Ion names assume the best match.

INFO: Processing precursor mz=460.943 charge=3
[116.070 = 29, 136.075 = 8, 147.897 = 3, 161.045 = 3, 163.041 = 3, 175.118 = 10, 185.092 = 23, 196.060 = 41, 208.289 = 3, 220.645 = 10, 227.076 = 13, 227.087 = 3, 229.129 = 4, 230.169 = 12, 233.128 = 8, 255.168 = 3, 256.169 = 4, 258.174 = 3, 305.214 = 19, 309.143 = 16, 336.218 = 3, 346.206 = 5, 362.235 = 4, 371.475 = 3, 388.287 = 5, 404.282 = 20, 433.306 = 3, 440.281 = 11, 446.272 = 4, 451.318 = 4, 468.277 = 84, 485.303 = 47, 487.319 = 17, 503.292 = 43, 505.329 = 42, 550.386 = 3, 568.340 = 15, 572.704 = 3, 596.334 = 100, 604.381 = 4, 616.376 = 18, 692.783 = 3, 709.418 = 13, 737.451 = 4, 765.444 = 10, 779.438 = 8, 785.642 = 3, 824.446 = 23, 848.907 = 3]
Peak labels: y1 +R (175.118); y4 +SLA (446.272); y5 +G (503.292); y6 +L (616.376); y7 +Y (779.438); b1 +[+304.2071]-V (404.282); b2 +T (505.329); b4 +PY (765.444); y2-17 (229.129); b2-18 (487.319); a4 (737.451); imm Y (136.075); cleaved tag (305.214)
Ranked matches:
#1 [+304.2071]-VTPYLGSLAR (0.99)
Modifications: a TMTpro tag on the N-terminus
Elemental formula: C57[13C]7H106N14[15N]2O17
Theoretical neutral mass: 1379.8097 Da
Share of listed intensity explained: 29%
Backbone bonds with an ion: 7 of 9
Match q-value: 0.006
Residues the ladder does not order: S7-A9

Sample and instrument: Protein cleavage by trypsin. Acquired on Orbitrap Exploris 480. Processing: isotope clusters collapsed and converted to charge 1; other peaks left as measured.